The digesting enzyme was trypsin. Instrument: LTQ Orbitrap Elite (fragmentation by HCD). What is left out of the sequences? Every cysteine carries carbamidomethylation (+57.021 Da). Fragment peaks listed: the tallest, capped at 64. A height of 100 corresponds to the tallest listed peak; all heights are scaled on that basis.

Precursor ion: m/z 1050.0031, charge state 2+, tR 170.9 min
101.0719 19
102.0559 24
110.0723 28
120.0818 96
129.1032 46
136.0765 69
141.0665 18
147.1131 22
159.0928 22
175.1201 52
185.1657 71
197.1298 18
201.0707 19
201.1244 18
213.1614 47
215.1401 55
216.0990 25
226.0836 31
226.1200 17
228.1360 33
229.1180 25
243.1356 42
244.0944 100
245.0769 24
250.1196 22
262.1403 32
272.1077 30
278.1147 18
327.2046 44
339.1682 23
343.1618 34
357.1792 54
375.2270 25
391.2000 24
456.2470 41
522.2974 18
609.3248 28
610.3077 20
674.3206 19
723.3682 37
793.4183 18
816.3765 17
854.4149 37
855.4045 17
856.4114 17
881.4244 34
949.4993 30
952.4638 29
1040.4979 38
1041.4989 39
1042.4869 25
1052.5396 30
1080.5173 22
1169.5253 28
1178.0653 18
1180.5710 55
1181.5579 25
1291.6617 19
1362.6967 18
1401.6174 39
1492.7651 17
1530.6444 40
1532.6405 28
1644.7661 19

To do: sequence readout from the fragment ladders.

At charge 2+, a precursor m/z of 1050.0031 gives a neutral mass of 2097.992 Da.

y ladder, read from the C-terminal end, beginning with water plus a proton (19.018):
y1 147.1131: +128.0953 = K
y2 262.1403: +115.0272 = D
y3 375.2270: +113.0867 = L/I
y4 522.2974: +147.0704 = F
y5 609.3248: +87.0274 = S
y6 723.3682: +114.0434 = N
y7 854.4149: +131.0467 = M
y8 1040.4979: +186.0830 = W
y9 1169.5253: +129.0274 = E
y11 1401.6174: +232.0921 = tentatively M + T, order unknown
y12 1530.6444: +129.0270 = E
Going from the last y ion to the whole peptide (MH+): 568.35 = a gap (residues unknown)

b series (read from the N-terminus; start 1.007, a proton):
b2 213.1614: +212.1541 = tentatively L/I + V, order unknown
b3 327.2046: +114.0432 = N
b4 456.2470: +129.0424 = E

Between the cleavages of b 456.2470 and y 1530.6444, by the precursor mass: 113.11 = L/I

Reading, N- to C-terminus: [gap 212.1541]NELE[gap 232.0921]EWMNSFLDK (unresolved stretches are given as masses). Leu and Ile weigh the same, so both are written L.

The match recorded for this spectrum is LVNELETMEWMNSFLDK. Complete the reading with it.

212.1541 = LV (calculated 212.152)
232.0921 = TM (calculated 232.088)
The peptide's calculated mass is 2097.975 Da.

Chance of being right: 0.99
Ion assignments: 102.0559 (immonium E), 120.0818 (immonium F), 129.1032 (y1-H2O), 147.1131 (y1), 159.0928 (immonium W), 185.1657 (a2), 213.1614 (b2), 262.1403 (y2), 327.2046 (b3), 339.1682 (internal NEL-H2O), 343.1618 (internal VNE), 357.1792 (internal NEL), 375.2270 (y3), 456.2470 (b4), 522.2974 (y4), 609.3248 (y5), 723.3682 (y6), 854.4149 (y7), 1040.4979 (y8), 1041.4989 (precursor-NH3++), 1042.4869 (b9-NH3), 1169.5253 (y9), 1401.6174 (y11), 1530.6444 (y12)